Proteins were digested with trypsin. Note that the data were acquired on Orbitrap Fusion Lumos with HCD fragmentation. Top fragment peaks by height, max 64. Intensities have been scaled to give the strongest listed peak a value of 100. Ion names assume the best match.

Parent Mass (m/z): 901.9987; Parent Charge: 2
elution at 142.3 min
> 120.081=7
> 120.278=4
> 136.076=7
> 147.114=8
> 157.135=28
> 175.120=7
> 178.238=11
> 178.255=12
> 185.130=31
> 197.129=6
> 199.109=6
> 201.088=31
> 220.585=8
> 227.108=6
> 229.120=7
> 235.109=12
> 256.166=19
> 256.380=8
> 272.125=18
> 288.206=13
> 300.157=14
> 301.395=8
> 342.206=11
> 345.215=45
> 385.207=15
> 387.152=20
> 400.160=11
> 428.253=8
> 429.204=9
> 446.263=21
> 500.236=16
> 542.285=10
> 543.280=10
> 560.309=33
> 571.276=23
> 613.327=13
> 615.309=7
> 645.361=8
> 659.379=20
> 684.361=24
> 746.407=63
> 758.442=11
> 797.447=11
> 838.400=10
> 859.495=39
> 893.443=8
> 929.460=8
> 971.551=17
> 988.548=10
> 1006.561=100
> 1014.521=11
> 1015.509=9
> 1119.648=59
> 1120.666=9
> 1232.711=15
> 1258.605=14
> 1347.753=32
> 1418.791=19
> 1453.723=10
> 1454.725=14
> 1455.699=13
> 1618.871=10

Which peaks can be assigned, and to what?
147.114	y1+
345.215	y3+
446.263	y4+
560.309	y5+
659.379	y6+
746.407	y7+
859.495	y8+
1006.561	y9+
1119.648	y10+
1347.753	y12+
1418.791	y13+
1618.871	y15+
185.130	b2+
256.166	b3+
385.207	b4+
571.276	b6+
684.361	b7+
797.447	b8+
428.253	y4-H2O+
543.280	y5-NH3+
988.548	y9-H2O+
157.135	a2+
199.109	internal TP
201.088	internal AE
229.120	internal DL
272.125	internal AEA
300.157	internal ADL
342.206	internal DLI
387.152	internal AEAD
429.204	internal EADL
120.081	Imm-F

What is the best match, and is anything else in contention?
AIAEADLIFISVNTPTK
Probability: 99%

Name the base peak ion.
m/z 1006.561 is y9+: the last 9 residues (FISVNTPTK), charge 1+.

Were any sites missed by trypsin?
There are none.

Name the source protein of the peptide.
UDP-glucose 6-dehydrogenase (sqv-4, Q19905), residues 83 to 99.

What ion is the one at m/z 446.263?
m/z 446.263, ion y4+, the last 4 residues (TPTK), charge 1+.